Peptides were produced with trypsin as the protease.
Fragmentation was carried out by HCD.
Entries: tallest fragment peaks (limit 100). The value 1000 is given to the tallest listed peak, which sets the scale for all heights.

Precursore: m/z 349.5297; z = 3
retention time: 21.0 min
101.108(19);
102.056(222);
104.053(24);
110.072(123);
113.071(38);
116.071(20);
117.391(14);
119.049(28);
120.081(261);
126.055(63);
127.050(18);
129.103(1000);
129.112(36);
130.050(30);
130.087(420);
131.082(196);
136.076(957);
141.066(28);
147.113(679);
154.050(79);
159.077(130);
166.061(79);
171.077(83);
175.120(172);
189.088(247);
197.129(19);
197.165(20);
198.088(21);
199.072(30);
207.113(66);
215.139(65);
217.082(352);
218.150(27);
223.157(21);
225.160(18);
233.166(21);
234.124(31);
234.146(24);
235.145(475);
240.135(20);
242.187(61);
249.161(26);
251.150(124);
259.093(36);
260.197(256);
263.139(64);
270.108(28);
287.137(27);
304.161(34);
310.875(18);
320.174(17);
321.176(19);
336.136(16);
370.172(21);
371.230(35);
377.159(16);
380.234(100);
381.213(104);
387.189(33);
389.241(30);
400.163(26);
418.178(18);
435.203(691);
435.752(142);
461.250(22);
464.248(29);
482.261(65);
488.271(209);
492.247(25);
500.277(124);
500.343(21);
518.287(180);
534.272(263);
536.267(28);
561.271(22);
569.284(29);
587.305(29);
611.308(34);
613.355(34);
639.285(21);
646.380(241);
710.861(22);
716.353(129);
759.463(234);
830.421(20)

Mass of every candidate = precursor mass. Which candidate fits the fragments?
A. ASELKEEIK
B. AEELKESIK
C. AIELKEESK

The peptide is ASELKEEIK (A). Looking at matched b and y ions, we get 9 for A, 3 for B and 3 for C.

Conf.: 99%
Peak annotations: 101.11 = immonium K, 102.06 = immonium E, 129.10 = y(1)-H2O, 130.09 = y(1)-NH3, 131.08 = a(2), 141.07 = b(2)-H2O, 147.11 = y(1), 159.08 = b(2), 242.19 = y(2)-H2O, 260.20 = y(2), 270.11 = b(3)-H2O, 371.23 = y(3)-H2O, 380.23 = y(6)(2+), 387.19 = internal KEE, 389.24 = y(3), 435.75 = y(7)-H2O(2+), 488.27 = y(8)(2+), 500.28 = y(4)-H2O, 518.29 = y(4), 646.38 = y(5), 759.46 = y(6)